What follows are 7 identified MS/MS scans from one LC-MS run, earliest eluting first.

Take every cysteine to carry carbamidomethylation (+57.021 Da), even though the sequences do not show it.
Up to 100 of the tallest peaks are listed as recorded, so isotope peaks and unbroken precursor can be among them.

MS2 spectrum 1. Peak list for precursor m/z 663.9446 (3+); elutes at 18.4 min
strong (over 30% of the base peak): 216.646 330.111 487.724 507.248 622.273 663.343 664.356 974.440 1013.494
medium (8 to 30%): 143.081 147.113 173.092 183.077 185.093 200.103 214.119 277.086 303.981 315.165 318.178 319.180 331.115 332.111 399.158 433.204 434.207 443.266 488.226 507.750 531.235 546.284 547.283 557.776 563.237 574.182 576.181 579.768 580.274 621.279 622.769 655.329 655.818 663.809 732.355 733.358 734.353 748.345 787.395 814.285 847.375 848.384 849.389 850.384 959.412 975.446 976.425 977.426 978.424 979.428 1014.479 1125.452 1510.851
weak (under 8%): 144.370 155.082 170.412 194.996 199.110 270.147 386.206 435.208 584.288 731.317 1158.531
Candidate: AQDEDEGSPSPEQSEQEK 0.90
Formula: C78H120N22O39
Backbone bonds with an ion: 6 of 17
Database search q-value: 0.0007
Taxon: Bos taurus
Observed mass: 1988.812 Da
Explained peaks:
y1+ +K	147.113
y6+	748.345
y8+ +PE	974.440
y8++	487.724
y9++ +S	531.235
y10+ +P	1158.531
y10++	579.768
b2+ +AQ	200.103
y3-H2O+	386.206
y6-NH3+	731.317
b2-NH3+	183.077
b8-H2O+	814.285
y8++ iso1	488.226
y10++ iso1	580.274
y8+ iso1	975.446
Probable second peptide in the scan: AAATPESQEPQAK/2 at m/z 664.33, with b2+ 143.081, b3+ 214.119, b4+ 315.165, y7+ 787.395, y9+ 1013.494

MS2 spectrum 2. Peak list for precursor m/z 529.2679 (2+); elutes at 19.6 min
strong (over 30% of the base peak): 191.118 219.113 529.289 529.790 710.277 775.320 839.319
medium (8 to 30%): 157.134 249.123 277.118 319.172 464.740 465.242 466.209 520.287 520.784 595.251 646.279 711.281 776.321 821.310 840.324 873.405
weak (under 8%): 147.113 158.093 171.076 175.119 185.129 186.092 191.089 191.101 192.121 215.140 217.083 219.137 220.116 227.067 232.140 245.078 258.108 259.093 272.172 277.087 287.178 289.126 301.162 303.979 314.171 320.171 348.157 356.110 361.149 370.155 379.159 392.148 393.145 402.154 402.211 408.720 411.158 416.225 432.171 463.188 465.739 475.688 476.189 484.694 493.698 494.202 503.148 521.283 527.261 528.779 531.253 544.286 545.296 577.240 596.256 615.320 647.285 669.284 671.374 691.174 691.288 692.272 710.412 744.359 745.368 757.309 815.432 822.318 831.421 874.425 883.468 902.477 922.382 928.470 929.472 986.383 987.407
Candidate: ALEEAQGSPR 0.90
Formula: C43H72N14O17
Backbone bonds with an ion: 7 of 9
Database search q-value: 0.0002
Taxon: Bos taurus
Observed mass: 1056.521 Da
Explained peaks:
y1+ +R	175.119
y2+ +P	272.172
y4+ +GS	416.225
y5+ +Q	544.286
y6+ +A	615.320
y7+ +E	744.359
y8+ +E	873.405
b2+ +AL	185.129
b3+ +E	314.171
y1-NH3+	158.093
y5-NH3+	527.261
a2+	157.134
y7+ iso1	745.368
Probable second peptide in the scan: AFEDEM[Oxidation]SGR/2 at m/z 529.22, with b2+ 219.113, y2+ 232.140, y3+ 319.172, b3+ 348.157, y4+ 466.209, y5+ 595.251, y6+ 710.277, y7+ 839.319, y8+ 986.383

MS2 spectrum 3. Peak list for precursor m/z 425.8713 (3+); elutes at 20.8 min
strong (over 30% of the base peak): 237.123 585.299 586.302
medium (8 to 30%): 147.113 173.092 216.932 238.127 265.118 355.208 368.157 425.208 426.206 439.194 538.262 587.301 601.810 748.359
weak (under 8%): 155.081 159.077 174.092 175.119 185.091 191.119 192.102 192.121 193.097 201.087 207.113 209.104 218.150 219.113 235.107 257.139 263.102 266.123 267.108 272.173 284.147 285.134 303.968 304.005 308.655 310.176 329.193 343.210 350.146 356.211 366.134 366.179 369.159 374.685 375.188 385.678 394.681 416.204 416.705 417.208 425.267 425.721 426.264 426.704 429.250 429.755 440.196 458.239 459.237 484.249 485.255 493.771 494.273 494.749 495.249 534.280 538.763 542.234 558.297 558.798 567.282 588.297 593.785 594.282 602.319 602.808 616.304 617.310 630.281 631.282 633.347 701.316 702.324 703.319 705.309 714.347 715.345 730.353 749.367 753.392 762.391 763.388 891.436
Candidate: AESPEEVACRK 0.90
Formula: C51H86N16O20S
Backbone bonds with an ion: 7 of 10
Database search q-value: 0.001
Taxon: Bos taurus
Observed mass: 1274.592 Da
Explained peaks:
y1+ +K	147.113
y4+ +ACR	534.280
y5+ +V	633.347
y6+ +E	762.391
y7+ +E	891.436
y8++ +P	494.749
y9++ +S	538.262
b2+ +AE	201.087
y10-H2O++	593.785
a2+	173.092
y8++ iso1	495.249
y9++ iso1	538.763
y10-H2O++ iso1	594.282
y6+ iso1	763.388

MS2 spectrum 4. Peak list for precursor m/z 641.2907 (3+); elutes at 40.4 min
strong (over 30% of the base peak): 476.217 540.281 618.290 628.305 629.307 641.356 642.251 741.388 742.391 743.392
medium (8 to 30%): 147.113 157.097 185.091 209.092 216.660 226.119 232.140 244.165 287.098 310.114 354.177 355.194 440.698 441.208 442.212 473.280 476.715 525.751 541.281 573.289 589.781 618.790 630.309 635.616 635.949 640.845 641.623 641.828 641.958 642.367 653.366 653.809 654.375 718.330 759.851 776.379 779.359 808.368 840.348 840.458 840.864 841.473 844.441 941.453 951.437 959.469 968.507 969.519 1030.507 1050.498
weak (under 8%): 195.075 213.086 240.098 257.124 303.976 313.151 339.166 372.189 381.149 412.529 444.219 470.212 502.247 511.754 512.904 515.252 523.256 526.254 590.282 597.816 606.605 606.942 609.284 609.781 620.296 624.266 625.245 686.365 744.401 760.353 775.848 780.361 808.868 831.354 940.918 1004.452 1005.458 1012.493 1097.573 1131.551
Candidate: NKEDQYDHLDAADM[Oxidation]LK 0.90
Formula: C80H124N22O31S
Backbone bonds with an ion: 5 of 15
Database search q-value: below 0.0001
Taxon: Bos taurus
Observed mass: 1920.850 Da
Explained peaks:
y1+ +K	147.113
y7+	779.359
y9++ +HL	515.252
y12++ +QYD	718.330
y13++ +D	775.848
b3+ +NKE	372.189
y14-H2O++	831.354
b2-NH3+	226.119
b3-H2O+	354.177
parent-NH3+++	635.616
parent-NH3+++ iso1	635.949
y7+ iso1	780.361

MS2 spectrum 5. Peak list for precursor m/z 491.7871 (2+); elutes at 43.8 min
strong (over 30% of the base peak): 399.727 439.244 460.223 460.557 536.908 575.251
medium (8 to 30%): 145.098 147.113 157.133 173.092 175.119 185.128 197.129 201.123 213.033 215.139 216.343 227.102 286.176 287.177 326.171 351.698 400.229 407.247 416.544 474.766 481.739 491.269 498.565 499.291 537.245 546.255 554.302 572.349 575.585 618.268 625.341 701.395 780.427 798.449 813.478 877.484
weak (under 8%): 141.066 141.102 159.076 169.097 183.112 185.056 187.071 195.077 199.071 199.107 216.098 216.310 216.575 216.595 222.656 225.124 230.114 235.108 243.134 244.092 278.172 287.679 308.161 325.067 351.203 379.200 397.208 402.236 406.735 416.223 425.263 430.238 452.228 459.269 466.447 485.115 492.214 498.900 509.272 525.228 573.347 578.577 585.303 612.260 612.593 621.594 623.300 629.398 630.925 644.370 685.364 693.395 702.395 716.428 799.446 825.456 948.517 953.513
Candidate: LAPELQGVR 0.90
Formula: C43H75N13O13
Backbone bonds with an ion: 5 of 8
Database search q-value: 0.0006
Observed mass: 981.560 Da
Explained peaks:
y1+ +R	175.119
y4+ +QGV	459.269
y5+ +L	572.349
y6+ +E	701.395
y6++	351.203
y7+ +P	798.449
y7++	399.727
b2+ +LA	185.128
y7-H2O+	780.427
a2+	157.133
y7++ iso1	400.229
y5+ iso1	573.347
y6+ iso1	702.395
y7+ iso1	799.446
Probable second peptide in the scan: TQYEQSLAELHR/3 at m/z 492.25, with b2+ 230.114, y3+ 425.263, y4+ 554.302, y5+ 625.341, y7+ 825.456, y8+ 953.513

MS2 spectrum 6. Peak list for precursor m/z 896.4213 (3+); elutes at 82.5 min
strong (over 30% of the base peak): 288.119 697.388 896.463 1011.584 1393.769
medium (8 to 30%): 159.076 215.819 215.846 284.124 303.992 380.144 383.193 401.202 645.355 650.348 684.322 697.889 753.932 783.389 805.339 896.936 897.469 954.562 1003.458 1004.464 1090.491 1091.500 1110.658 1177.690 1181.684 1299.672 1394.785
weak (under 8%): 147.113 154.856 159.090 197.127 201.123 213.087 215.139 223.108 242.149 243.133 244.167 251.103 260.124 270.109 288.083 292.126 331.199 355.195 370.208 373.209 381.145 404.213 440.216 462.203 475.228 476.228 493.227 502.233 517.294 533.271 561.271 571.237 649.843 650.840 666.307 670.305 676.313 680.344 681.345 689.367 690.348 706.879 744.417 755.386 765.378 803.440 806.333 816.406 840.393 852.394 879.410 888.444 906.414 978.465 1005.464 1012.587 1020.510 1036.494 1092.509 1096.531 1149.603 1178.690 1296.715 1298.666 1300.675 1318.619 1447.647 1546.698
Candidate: IQQYFPSNYVEDISPTEGEEVDK 0.90
Formula: C119H175N27O44
Backbone bonds with an ion: 13 of 22
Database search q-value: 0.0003
Taxon: Bos taurus
Observed mass: 2686.242 Da
Explained peaks:
y1+ +K	147.113
y6+	676.313
y8+ +TE	906.414
y9+ +P	1003.458
y9++	502.233
y10+ +S	1090.491
y12+ +DI	1318.619
y13+ +E	1447.647
y14+ +V	1546.698
b2+ +IQ	242.149
b3+ +Q	370.208
b4+ +Y	533.271
b5+ +F	680.344
b8+ +PSN	978.465
y9-H2O++	493.227
b5+ iso1	681.345
y9+ iso1	1004.464
y9+ iso2	1005.464
y10+ iso1	1091.500
y10+ iso2	1092.509

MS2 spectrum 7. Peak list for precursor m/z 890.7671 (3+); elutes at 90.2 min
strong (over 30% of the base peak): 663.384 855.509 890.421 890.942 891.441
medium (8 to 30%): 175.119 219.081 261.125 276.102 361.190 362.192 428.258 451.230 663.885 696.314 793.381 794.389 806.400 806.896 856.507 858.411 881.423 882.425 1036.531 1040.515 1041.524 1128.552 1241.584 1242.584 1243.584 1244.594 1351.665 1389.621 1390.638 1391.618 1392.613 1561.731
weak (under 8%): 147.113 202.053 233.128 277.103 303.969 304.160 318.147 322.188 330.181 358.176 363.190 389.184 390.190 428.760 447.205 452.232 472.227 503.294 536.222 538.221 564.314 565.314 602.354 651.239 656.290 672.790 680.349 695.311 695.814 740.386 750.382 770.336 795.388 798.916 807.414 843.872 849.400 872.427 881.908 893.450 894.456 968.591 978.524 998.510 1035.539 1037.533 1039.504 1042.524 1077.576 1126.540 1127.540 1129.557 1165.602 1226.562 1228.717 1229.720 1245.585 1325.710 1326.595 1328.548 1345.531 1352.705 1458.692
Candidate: GSVDGCPDNSLENPPYLPGVVGGTLR 0.90
Formula: C114H180N32O40S
Backbone bonds with an ion: 7 of 25
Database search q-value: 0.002
Taxon: Bos taurus
Observed mass: 2669.279 Da
Explained peaks:
y1+ +R	175.119
y5+	503.294
y6+ +V	602.354
y9+ +PGV	855.509
y9++	428.258
y10+ +L	968.591
y12+ +PY	1228.717
y13++ +P	663.384
b13+	1345.531
y9++ iso1	428.760
y13++ iso1	663.885
y9+ iso1	856.507
y12+ iso1	1229.720

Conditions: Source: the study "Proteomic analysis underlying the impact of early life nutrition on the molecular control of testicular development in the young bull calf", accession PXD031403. Taxon: Bos taurus. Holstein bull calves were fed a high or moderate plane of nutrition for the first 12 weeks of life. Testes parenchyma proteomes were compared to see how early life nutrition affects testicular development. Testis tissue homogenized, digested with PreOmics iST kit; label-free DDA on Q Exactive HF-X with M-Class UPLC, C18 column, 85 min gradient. Recorded for this sample: material: testes parenchyma. Proteins were proteolysed with trypsin. Note that fragmentation was by HCD.